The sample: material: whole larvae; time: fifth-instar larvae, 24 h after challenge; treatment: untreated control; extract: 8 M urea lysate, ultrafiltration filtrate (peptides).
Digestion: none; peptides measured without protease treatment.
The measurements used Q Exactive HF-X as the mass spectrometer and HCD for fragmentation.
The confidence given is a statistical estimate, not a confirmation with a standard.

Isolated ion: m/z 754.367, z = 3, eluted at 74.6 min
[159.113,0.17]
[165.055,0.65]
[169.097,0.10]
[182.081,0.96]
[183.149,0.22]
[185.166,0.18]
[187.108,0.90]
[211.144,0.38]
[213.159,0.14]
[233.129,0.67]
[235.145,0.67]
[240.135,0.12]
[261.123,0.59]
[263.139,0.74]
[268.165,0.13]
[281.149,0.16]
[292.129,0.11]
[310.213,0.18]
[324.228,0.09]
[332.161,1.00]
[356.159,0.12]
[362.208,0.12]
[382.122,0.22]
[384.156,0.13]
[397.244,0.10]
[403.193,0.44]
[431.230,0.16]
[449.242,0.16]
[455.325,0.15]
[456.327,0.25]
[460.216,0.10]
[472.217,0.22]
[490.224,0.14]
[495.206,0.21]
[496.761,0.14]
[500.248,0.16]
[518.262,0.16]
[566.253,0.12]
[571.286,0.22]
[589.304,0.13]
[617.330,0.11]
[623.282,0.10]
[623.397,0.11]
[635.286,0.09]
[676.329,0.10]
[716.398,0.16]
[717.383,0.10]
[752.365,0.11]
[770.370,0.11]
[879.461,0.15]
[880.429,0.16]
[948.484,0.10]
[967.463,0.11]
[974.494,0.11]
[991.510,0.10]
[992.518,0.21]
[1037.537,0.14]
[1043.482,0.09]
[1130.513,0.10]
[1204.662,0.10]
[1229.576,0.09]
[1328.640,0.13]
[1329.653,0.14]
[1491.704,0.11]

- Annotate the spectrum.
  182.081 = y1 | 281.149 = y2 | 770.370 = y7 | 263.139 = b2 | 362.208 = b3 | 449.242 = b4 | 716.398 = b7 | 879.461 = b8 | 1037.537 = b10 | 1328.640 = b13 | 1491.704 = b14 | 752.365 = y7-H2O | 1043.482 = y10-H2O | 431.230 = b4-H2O | 948.484 = b9-H2O | 235.145 = a2 | 268.165 = int(PLG) | 292.129 = int(AYG) | 332.161 = int(AYP) | 397.244 = int(VSPL) | 518.262 = int(PLGYS) | 1329.653 = b13 13C

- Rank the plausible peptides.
  1. VYVSPLGYSAYGAYPYAASVY - 99%

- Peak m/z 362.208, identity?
  m/z 362.208, ion b3, the first 3 residues (VYV), charge 1+.